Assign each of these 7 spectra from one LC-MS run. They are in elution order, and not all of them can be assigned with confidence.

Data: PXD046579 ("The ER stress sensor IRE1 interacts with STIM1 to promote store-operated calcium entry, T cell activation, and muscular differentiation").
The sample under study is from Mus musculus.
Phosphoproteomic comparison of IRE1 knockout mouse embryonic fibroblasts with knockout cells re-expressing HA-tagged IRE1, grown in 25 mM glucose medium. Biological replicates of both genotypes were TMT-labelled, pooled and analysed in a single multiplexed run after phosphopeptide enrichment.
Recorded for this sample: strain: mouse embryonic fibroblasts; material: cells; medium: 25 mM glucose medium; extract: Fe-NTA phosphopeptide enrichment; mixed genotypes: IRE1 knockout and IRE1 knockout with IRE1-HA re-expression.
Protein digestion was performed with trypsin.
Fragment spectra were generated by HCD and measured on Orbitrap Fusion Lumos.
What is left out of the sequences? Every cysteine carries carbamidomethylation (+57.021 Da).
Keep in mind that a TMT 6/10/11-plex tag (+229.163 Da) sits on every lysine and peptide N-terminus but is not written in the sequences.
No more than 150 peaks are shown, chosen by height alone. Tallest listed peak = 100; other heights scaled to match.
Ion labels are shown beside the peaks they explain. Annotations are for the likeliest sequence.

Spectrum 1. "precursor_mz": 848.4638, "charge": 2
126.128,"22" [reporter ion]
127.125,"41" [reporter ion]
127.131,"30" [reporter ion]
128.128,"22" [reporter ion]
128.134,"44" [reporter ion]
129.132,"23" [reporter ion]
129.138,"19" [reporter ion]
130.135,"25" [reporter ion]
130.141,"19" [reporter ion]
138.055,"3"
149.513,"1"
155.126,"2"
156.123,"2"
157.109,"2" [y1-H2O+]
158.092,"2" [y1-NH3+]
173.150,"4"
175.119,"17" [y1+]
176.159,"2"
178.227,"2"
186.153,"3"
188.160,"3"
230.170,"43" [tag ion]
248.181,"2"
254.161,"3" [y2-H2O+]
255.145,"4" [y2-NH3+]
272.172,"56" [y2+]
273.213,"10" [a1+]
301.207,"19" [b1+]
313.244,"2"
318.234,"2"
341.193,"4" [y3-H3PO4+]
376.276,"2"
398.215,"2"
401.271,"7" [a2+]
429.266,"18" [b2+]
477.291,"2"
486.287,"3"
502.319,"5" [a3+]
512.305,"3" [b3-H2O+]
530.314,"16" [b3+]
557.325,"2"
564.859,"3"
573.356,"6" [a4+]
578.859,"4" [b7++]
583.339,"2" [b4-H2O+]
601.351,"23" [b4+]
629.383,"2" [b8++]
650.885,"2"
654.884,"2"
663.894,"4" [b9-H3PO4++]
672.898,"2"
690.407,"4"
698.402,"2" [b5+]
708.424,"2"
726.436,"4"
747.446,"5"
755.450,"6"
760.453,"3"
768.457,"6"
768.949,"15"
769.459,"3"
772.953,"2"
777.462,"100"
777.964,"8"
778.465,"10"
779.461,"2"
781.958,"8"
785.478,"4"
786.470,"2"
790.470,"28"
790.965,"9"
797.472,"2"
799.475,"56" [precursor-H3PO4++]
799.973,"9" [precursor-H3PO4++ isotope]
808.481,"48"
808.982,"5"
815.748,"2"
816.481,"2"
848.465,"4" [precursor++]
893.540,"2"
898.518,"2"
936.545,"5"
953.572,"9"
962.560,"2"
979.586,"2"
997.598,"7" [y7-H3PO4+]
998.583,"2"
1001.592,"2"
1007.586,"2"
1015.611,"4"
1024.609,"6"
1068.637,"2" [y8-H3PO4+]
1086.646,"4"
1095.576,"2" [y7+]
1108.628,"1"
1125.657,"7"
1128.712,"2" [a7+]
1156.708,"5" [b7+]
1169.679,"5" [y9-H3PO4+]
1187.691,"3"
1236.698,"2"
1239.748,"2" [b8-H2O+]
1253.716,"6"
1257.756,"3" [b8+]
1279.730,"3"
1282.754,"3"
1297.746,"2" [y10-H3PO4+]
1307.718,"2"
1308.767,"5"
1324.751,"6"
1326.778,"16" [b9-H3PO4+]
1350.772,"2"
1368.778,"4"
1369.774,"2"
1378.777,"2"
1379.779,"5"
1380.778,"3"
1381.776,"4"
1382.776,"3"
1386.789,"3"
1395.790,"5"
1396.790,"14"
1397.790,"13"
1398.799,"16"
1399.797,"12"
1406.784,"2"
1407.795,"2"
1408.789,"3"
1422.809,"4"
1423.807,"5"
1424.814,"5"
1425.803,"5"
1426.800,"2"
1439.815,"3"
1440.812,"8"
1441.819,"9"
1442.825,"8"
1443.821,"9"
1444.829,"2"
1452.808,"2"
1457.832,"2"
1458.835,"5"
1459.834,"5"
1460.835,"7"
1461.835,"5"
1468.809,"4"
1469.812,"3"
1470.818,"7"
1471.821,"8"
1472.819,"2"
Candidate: AQTAPTKTS[+79.9663]PR (firm)
PTMs: phosphorylation on S9
Error: +0.5 ppm
Bonds covered: 9 of 10
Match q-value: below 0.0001

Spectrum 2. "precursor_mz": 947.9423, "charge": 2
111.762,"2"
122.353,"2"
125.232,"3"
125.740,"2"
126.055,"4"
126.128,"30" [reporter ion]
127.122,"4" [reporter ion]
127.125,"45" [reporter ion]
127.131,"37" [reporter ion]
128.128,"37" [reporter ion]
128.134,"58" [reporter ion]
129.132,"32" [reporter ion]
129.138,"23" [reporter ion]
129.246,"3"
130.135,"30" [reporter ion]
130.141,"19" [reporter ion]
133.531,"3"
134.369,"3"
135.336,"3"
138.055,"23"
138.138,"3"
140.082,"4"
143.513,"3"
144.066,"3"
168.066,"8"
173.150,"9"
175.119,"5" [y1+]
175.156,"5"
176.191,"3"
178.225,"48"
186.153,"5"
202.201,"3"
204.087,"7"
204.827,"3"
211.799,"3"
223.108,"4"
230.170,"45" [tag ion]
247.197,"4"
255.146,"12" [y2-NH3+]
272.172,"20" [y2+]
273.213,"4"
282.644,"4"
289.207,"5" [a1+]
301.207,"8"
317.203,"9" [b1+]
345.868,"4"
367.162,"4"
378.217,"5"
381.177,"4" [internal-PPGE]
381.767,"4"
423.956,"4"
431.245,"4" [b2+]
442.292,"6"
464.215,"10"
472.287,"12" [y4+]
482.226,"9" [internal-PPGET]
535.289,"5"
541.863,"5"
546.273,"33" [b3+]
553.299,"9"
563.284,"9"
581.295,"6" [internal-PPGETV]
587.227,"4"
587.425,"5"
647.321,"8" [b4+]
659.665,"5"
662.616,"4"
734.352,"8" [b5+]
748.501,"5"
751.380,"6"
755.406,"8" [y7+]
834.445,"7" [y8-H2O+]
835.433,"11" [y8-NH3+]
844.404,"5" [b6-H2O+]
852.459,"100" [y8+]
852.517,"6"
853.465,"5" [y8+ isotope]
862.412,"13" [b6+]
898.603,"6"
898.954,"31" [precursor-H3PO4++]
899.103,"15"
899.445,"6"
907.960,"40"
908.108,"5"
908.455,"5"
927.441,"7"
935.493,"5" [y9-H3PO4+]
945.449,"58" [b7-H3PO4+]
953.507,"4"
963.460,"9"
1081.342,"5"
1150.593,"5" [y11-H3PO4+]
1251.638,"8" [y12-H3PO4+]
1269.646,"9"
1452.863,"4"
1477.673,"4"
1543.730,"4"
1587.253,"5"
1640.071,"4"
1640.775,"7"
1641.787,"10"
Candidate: SNDTSQT[+79.9663]PPGETVPR (firm)
PTMs: phosphorylation on T7
Error: +1.5 ppm
Bonds covered: 11 of 14
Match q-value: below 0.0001

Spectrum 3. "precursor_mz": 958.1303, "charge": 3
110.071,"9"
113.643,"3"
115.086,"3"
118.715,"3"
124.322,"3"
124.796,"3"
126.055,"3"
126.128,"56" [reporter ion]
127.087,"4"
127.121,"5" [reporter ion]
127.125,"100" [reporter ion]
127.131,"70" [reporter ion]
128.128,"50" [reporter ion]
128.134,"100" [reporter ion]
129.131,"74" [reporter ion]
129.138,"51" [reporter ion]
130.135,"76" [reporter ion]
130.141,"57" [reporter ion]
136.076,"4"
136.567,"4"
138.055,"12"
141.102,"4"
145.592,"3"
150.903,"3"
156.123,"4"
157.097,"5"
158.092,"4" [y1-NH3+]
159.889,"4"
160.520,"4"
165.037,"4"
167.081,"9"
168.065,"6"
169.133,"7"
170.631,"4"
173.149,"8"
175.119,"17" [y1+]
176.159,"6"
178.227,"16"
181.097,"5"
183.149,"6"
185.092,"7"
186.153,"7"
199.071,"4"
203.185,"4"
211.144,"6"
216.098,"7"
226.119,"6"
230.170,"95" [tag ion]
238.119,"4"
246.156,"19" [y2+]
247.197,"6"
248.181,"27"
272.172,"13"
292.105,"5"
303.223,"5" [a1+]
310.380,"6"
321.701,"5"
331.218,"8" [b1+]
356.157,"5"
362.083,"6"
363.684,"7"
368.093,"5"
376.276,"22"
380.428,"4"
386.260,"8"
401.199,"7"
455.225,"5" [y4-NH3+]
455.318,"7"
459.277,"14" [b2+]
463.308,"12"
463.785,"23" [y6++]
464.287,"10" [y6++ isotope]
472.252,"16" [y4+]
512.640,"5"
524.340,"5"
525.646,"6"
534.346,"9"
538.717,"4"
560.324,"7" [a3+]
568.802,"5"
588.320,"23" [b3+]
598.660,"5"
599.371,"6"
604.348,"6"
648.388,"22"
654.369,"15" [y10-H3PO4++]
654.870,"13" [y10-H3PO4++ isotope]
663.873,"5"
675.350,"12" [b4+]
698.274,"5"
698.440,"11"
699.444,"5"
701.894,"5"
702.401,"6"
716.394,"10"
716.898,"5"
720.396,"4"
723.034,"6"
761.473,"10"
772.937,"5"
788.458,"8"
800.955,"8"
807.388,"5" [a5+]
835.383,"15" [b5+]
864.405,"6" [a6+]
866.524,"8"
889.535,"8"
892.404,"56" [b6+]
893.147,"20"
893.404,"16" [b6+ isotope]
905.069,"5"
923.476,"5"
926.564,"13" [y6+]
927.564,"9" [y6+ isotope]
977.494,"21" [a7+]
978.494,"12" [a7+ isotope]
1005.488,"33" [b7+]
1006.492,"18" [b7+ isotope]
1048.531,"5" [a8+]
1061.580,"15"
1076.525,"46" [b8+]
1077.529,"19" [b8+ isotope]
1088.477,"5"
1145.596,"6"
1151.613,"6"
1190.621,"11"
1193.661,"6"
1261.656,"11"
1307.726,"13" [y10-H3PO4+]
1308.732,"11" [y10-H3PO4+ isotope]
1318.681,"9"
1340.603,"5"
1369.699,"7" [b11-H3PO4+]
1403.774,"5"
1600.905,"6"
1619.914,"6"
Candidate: TQESCGIAPLT[+79.9663]PSQS[+79.9663]PKPEAR (fair); else TQESCGIAPLT[+79.9663]PS[+79.9663]QSPKPEAR (speculative)
Positional isomers that this scan does not fully resolve.

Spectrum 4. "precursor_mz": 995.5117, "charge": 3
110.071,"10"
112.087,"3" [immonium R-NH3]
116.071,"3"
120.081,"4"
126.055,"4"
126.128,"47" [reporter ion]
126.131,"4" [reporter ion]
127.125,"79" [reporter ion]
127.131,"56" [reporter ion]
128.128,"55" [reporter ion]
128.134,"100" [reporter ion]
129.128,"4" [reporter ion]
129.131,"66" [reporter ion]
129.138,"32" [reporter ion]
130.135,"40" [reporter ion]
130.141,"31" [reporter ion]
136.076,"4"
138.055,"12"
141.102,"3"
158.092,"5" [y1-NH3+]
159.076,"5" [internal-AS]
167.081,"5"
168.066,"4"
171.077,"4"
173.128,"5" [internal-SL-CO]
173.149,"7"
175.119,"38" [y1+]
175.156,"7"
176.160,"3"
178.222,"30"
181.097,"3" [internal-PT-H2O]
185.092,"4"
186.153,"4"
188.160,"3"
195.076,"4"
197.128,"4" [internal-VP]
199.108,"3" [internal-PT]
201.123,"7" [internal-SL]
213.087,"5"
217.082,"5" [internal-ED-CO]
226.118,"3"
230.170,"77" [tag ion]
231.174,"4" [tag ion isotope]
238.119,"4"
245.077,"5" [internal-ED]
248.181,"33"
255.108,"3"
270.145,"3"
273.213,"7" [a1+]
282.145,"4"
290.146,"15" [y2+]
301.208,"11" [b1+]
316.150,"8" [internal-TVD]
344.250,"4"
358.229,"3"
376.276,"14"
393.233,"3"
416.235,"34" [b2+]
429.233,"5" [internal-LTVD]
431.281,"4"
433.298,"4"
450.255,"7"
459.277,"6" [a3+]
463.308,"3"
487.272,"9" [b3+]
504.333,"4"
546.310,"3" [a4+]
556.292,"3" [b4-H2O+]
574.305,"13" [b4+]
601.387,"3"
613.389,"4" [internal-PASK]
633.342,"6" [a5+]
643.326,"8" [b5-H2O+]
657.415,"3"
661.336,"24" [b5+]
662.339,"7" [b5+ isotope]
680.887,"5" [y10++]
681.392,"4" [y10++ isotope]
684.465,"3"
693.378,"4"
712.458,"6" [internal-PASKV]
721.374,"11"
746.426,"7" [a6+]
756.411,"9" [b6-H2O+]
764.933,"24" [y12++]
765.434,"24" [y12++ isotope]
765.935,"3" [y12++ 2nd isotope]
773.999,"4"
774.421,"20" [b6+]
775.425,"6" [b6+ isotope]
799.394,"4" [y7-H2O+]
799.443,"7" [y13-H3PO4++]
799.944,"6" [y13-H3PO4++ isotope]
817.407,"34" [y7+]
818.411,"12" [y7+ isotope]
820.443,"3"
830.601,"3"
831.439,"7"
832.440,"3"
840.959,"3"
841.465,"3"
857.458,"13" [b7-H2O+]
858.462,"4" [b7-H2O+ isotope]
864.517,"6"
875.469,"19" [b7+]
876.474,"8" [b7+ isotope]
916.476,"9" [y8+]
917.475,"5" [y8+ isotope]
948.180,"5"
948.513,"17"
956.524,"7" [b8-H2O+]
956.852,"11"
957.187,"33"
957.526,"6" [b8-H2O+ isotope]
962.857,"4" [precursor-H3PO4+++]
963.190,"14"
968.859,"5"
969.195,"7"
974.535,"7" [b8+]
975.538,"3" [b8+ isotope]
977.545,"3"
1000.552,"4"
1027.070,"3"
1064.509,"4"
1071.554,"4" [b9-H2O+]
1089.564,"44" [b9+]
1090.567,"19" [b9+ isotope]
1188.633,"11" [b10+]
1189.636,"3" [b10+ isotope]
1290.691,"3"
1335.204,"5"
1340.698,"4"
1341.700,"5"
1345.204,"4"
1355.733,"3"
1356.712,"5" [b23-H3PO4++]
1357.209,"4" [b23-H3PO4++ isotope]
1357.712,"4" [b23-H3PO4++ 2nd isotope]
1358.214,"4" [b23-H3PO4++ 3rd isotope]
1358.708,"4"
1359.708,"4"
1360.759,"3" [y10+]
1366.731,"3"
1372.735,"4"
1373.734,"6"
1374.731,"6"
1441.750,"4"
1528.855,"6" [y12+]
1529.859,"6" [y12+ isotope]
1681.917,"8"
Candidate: ADASSLTVDVTS[+79.9663]PASKVPTTVEDR (firm)
PTMs: phosphorylation on S12
Error: -0.8 ppm
Bonds covered: 16 of 23

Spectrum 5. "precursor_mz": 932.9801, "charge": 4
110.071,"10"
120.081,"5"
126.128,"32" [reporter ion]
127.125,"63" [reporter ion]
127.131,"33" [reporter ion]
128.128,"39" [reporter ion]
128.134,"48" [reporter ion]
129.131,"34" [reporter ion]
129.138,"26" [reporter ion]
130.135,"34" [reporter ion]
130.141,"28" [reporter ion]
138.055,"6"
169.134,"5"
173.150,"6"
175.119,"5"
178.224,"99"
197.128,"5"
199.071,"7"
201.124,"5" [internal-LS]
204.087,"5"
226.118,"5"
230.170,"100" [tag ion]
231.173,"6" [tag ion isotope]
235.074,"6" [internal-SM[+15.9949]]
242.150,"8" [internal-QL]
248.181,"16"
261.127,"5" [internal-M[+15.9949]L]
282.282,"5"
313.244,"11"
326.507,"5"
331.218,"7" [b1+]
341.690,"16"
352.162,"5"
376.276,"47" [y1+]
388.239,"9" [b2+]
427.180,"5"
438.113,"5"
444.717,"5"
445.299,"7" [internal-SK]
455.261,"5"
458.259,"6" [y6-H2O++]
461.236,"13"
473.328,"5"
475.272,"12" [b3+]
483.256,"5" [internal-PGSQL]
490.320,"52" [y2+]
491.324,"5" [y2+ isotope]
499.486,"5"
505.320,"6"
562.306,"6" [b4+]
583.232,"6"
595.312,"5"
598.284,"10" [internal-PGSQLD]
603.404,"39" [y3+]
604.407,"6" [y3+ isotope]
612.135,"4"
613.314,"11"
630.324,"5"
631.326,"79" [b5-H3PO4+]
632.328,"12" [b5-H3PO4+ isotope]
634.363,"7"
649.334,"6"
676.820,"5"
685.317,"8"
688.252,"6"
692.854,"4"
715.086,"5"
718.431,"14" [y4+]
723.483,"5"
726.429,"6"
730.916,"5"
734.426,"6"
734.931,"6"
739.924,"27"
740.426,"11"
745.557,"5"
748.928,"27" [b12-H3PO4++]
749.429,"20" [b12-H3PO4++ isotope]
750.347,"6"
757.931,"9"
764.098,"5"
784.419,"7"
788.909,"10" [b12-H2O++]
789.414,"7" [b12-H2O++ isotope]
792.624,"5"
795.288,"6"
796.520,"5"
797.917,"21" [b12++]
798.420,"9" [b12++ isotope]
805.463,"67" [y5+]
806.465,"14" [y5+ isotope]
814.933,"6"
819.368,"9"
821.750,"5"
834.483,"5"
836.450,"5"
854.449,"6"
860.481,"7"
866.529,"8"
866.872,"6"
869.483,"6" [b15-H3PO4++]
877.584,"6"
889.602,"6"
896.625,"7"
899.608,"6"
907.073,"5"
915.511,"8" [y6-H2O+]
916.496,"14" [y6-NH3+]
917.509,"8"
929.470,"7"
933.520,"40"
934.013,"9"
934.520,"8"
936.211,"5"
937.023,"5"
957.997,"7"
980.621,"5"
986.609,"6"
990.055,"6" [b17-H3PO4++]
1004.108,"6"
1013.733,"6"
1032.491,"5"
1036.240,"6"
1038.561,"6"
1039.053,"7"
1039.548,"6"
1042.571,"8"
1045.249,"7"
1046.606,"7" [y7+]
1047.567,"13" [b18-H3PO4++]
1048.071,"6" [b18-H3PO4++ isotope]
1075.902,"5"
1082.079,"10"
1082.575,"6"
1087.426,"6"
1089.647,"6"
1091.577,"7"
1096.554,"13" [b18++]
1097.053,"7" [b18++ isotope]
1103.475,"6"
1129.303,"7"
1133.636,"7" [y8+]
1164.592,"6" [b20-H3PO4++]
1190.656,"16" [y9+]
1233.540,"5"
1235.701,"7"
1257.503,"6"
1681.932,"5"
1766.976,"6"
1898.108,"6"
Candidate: TGSSS[+79.9663]PPGGLSKPGSQLDSM[+15.9949]LGSLQSDLNK (fair); else TGSSSPPGGLS[+79.9663]KPGSQLDSM[+15.9949]LGSLQSDLNK (speculative)
Positional isomers that this scan does not fully resolve.

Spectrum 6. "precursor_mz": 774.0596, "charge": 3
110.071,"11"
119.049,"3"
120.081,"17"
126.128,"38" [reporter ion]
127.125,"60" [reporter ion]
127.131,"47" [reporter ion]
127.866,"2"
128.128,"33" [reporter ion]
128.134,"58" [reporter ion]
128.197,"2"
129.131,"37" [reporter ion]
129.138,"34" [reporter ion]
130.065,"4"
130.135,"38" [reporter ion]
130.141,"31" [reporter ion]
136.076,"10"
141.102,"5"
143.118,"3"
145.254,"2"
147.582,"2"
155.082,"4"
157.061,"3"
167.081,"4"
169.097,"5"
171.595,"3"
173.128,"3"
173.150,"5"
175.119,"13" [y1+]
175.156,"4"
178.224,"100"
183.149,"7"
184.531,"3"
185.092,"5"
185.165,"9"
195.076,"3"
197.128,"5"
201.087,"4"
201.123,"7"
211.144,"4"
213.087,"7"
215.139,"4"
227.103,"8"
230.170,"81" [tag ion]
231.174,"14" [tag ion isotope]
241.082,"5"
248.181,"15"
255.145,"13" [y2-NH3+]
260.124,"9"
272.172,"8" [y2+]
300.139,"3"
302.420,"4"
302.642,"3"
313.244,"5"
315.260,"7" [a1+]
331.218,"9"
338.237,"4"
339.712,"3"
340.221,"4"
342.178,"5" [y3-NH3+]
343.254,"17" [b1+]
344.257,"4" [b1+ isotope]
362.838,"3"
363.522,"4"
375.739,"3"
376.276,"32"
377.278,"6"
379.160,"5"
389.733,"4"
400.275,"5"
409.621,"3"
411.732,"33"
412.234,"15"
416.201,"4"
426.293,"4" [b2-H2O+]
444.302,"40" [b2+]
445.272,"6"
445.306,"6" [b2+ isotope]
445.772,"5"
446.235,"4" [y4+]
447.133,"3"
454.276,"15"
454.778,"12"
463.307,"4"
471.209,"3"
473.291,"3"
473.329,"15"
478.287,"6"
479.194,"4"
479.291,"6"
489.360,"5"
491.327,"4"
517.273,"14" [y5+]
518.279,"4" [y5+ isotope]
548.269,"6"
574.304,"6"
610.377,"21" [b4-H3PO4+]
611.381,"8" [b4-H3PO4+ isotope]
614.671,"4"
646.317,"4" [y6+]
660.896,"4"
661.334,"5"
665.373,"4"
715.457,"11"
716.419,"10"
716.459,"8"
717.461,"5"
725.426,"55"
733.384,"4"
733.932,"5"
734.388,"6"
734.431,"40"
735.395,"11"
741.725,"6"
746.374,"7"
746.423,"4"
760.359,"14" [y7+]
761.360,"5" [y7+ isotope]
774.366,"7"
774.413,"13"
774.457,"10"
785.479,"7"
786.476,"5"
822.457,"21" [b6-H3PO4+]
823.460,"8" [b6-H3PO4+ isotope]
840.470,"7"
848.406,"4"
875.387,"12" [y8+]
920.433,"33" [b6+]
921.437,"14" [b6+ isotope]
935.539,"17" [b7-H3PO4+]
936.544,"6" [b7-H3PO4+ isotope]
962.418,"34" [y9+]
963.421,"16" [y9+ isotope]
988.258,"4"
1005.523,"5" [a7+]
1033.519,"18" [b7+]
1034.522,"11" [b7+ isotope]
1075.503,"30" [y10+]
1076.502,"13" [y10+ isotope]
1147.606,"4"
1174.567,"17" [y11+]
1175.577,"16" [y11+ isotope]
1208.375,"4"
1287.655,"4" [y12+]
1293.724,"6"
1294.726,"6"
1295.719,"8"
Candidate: LTPS[+79.9663]PDIIVLSDNEASSPR (firm)
PTMs: phosphorylation on S4
Error: +0.3 ppm
Bonds covered: 14 of 18
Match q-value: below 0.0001

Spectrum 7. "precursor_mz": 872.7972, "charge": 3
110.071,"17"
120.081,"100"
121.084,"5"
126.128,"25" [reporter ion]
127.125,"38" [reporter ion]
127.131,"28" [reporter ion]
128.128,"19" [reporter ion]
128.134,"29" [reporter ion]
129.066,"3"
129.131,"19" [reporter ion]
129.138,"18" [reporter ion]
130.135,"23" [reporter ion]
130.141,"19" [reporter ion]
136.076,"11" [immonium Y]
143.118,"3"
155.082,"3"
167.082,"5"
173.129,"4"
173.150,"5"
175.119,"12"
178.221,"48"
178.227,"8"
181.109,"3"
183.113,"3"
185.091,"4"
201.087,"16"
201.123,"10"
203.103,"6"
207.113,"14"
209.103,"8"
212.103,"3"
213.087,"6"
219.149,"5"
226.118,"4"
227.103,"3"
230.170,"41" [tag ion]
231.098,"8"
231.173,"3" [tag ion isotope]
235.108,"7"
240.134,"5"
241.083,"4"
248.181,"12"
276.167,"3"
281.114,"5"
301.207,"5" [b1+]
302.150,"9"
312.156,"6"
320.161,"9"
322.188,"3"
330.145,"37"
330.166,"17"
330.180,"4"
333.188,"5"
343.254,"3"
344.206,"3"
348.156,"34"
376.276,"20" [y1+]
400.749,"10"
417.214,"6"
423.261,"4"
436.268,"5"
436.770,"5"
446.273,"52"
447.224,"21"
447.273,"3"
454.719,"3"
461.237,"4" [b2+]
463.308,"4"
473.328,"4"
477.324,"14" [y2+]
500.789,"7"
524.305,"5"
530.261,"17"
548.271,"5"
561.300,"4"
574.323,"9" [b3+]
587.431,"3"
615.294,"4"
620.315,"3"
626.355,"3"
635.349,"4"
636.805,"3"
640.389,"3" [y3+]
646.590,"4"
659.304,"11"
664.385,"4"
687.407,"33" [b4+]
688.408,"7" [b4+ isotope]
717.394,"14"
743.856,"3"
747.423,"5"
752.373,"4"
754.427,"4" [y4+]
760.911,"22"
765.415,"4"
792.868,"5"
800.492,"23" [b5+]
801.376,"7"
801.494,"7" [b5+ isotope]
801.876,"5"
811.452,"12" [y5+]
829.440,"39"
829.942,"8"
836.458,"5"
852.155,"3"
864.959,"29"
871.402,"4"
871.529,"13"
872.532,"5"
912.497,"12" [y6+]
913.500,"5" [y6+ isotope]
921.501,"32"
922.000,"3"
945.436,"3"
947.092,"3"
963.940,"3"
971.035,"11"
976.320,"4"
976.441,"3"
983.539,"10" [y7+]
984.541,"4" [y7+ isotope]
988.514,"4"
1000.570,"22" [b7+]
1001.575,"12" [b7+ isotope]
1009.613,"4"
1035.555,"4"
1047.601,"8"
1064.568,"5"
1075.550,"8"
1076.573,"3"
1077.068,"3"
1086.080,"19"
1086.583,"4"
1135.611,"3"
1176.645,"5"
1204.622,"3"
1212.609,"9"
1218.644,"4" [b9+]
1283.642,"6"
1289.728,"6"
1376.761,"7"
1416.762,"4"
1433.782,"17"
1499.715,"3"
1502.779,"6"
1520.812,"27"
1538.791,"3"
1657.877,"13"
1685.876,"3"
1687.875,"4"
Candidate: ACLLIAEMSSAGSLATGNYTK (firm)
PTMs: only the fixed ones
Error: -0.3 ppm
Bonds covered: 14 of 20
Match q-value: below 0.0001